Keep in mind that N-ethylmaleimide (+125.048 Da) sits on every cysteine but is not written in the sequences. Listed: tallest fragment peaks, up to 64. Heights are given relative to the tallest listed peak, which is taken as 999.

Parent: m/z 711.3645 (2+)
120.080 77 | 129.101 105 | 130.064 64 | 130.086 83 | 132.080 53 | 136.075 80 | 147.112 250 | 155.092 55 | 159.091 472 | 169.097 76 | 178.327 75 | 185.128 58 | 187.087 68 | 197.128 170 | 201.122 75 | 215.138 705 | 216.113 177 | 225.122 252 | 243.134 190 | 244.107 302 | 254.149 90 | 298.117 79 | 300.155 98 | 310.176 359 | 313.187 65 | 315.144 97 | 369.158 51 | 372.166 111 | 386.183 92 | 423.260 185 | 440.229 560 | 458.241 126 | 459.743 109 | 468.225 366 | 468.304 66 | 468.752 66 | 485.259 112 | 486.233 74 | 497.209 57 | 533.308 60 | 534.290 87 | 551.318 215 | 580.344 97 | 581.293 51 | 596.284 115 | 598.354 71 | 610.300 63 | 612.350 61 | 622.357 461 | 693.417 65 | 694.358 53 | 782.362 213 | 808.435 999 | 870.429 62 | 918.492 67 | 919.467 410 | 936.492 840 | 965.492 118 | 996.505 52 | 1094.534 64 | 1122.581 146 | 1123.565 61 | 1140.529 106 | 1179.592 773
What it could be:
  ELGWQWAQLYK	confident
Theoretical neutral mass: 1420.7139 Da
Intensity explained: 75%
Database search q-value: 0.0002
Order taken from the database: E1-L2
Assignments: y(6) 808.44, y(7) 936.49, y(9) 1179.59, a(2) 215.14, immonium W 159.09, y(5) 622.36, y(7)-NH3 919.47, b(4)-H2O 468.23, y(2) 310.18, int(GW) 244.11, b(2)-H2O 225.12, y(1) 147.11, y(4) 551.32, b(6)-H2O 782.36, b(2) 243.13, y(3) 423.26, int(GW-CO) 216.11, y(8) 1122.58, a(4) 458.24, b(5)-H2O 596.28, int(GWQ) 372.17, y(1)-H2O 129.10, b(3) 300.16, int(WQ) 315.14, int(QWA) 386.18, y(4)-NH3 534.29, y(1)-NH3 130.09, immonium Y 136.08, b(4) 486.23, y(7)^2 468.75, int(AQL) 313.19, b(9)-H2O 1094.53, y(4)-H2O 533.31

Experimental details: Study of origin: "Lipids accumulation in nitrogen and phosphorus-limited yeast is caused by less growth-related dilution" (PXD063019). Species in the dataset: Yarrowia lipolytica and Rhodotorula toruloides. Conditions of this sample: strain: IFO0880; material: cells; method: label-free data-dependent acquisition, Orbitrap Fusion Lumos. Digestion protease: trypsin. Which fragmentation method? HCD.